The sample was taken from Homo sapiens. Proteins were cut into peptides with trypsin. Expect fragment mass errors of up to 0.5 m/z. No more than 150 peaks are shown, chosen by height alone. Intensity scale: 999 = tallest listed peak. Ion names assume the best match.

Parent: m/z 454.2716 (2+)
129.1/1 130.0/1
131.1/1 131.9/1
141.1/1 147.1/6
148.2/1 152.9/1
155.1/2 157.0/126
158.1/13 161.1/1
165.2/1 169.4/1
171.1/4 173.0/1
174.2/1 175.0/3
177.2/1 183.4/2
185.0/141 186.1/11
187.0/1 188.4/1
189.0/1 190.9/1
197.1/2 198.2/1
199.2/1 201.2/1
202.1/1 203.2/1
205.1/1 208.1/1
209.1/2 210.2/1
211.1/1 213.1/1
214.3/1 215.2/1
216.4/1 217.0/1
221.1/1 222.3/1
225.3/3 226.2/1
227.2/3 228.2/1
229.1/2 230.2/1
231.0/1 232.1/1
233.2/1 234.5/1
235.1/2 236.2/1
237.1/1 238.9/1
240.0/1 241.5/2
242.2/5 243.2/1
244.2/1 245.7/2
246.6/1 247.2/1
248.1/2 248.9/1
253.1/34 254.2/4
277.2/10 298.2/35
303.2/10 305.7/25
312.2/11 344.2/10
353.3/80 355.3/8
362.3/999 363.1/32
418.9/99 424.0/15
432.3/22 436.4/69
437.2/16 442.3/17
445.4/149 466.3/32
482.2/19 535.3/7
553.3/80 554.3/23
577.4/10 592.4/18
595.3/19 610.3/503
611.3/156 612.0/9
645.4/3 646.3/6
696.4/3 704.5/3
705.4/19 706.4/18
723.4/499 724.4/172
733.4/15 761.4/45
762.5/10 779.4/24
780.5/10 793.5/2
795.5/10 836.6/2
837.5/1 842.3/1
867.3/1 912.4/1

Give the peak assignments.
466.3 y3 +YRK | 553.3 y4 +S | 610.3 y5 +G | 305.7 y5++ | 723.4 y6 +L | 362.3 y6++ | 418.9 y7++ +I | 185.0 b2 +AI | 298.2 b3 +L | 761.4 b7 | 353.3 y6-H2O++ | 157.0 a2 | 445.4 prec-H2O++ | 554.3 y4 isotope | 611.3 y5 isotope | 724.4 y6 isotope | 762.5 b7 isotope

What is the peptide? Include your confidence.
AILGSYRK
Confidence: 99%
Alternatives: none in contention

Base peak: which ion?
m/z 362.3 is assigned as y6++, that is, the last 6 residues (LGSYRK), charge 2+.